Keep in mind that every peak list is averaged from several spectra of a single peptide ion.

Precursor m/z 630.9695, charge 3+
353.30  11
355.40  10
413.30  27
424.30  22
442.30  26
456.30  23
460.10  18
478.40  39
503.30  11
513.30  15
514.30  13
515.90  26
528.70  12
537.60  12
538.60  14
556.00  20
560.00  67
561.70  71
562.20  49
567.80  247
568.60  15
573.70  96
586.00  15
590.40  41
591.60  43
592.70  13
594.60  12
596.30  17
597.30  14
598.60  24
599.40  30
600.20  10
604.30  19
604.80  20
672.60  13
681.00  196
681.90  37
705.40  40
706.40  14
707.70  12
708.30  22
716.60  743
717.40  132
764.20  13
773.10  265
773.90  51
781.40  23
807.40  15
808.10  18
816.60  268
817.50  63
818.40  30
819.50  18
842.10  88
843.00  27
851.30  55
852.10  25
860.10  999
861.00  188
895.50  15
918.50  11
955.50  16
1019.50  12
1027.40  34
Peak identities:
b5-H2O: 442.30
y8²⁺: 478.40
y9²⁺: 560.00
y15-H2O³⁺: 567.80
y15³⁺: 573.70
y5: 590.40
y11²⁺: 681.00
y6: 705.40
y6+i: 706.40
y12²⁺: 716.60
y13²⁺: 773.10
y14²⁺: 816.60
y15²⁺: 860.10
Sequence: TASSLANQYHIDSEQAR
ID confidence: confident
Other candidates: none found
Modifications: none | Molecular formula: C78H123N25O30 | Share of listed intensity explained: 67% | Backbone bonds with an ion: 9 of 16 | Protein: Exopolyphosphatase (ppx, P0AFL6) | Residues: 318-334 | Stretches of unproven order: T1-A2, N7-Q8, H10-I11, S13-R17

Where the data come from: In terms of species, the sample is from Escherichia coli. The method of fragmentation was CID. Fragments were measured at unit resolution, so match them within 0.5 m/z.